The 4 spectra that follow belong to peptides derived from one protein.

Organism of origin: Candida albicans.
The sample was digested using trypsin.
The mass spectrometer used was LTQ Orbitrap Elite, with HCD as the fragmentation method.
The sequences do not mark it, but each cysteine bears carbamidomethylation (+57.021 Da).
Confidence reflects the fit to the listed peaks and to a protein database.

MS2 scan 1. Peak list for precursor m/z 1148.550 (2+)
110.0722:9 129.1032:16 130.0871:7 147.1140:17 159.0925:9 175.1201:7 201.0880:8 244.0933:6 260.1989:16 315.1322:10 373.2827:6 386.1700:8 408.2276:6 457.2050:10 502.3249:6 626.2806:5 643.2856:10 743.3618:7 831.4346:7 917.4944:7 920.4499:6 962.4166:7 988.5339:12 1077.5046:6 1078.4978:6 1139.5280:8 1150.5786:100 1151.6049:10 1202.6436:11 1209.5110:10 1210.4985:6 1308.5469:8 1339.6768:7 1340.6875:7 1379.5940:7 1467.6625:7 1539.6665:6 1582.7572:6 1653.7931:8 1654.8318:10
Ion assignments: y1 +K (147.11), y2 +I (260.20), y3 +I (373.28), y4 +E (502.32), y8 (917.49), y9 +A (988.53), y11 +DV (1202.64), y12 +H (1339.68), y14 +DQ (1582.76), y15 +A (1653.79), y16 2+ +W (920.45), y20 2+ (1077.50), b5 (386.17), b6 +A (457.21), b7 +W (643.29), b12 (1209.51), b13 +V (1308.55), b14 +A (1379.59), b19 2+ (962.42), y1-H2O (129.10), y1-NH3 (130.09), p-H2O 2+ (1139.53), int. EA (201.09), int. DQ (244.09), int. ADQ (315.13), imm H (110.07), imm W (159.09), y12 13C (1340.69)
Proposed peptide: AAGGEAWADQHDVASQAEEIIK
Confidence in the match: secure

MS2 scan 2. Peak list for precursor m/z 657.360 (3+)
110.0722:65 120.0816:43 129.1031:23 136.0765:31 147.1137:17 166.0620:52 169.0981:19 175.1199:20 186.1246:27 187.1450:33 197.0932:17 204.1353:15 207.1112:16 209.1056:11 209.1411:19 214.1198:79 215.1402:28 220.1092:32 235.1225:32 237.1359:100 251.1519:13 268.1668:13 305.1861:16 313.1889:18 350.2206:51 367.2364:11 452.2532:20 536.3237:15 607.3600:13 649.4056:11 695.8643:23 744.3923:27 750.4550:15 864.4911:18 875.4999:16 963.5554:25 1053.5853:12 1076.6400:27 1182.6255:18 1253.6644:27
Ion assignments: y1 +R (175.12), y4 +TIF (536.32), y5 +L (649.41), y6 +T (750.46), y9 +TAM (1053.59), y10 +E (1182.63), y11 +A (1253.66), y12 2+ +H (695.86), y13 2+ +P (744.39), b2 +VN (214.12), b3 +V (313.19), b2-NH3 (197.09), a2 (186.12), int. VAP (268.17), int. VVAP (367.24), imm H (110.07), imm F (120.08)
Proposed peptide: VNVVAPHAETAMTLTIFR
Confidence in the match: secure

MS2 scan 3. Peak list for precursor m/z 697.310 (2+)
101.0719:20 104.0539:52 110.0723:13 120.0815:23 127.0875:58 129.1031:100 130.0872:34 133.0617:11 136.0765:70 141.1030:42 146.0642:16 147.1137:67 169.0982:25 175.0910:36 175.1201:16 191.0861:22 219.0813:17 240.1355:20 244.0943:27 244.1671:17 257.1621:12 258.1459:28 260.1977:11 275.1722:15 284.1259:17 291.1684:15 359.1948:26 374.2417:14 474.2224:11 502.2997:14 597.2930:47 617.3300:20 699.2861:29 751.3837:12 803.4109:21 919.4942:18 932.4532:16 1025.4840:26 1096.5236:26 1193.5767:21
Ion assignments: y1 +K (147.11), y2 +Q (275.17), y3 +V (374.24), y4 +Q (502.30), y5 +D (617.33), y6 +W (803.41), y7 +E (932.45), b2 +MS (219.08), y1-H2O (129.10), y1-NH3 (130.09), y2-H2O (257.16), y2-NH3 (258.15), a2 (191.09), imm Q (101.07), imm M (104.05)
Proposed peptide: MSDQEWDQVQK
Confidence in the match: secure
Probably co-isolated: KETDPDGVFLSGK, charge 2, m/z 696.86; its peaks: y3 (291.17), b3 (359.19), b4 (474.22), y9 (919.49)

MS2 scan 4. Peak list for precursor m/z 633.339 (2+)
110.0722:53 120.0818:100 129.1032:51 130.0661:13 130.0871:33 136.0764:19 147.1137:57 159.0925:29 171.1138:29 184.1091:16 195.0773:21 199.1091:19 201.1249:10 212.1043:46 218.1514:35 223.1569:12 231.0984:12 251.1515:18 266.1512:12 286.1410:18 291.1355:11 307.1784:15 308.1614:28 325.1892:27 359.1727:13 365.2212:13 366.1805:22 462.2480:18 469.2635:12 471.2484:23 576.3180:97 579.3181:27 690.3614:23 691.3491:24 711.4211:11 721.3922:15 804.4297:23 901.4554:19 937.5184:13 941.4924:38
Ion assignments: y1 +K (147.11), y2 +A (218.15), y3 +F (365.22), y5 +PN (576.32), y6 +D (691.35), y7 +I (804.43), y8 +H (941.49), y8 2+ (471.25), b2 +NP (212.10), b3 +L (325.19), b4 +H (462.25), b6 +ID (690.36), b8 +PN (901.46), y1-H2O (129.10), y1-NH3 (130.09), y2-NH3 (201.12), b2-NH3 (195.08), b3-H2O (307.18), b3-NH3 (308.16), a2 (184.11), int. LH-CO (223.16), int. LH (251.15), int. PNF (359.17), int. HID (366.18), imm H (110.07), imm F (120.08)
Proposed peptide: NPLHIDPNFAK
Confidence in the match: secure

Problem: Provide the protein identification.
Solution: Peroxisomal hydratase-dehydrogenase-epimerase (FOX2, A0A1D8PJ13).

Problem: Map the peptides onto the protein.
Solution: AAGGEAWADQHDVASQAEEIIK (366-387), MSDQEWDQVQK (414-424), VNVVAPHAETAMTLTIFR (492-509), NPLHIDPNFAK (810-820).

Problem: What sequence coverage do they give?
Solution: The coverage comes to 62 of 906 residues, or 7%.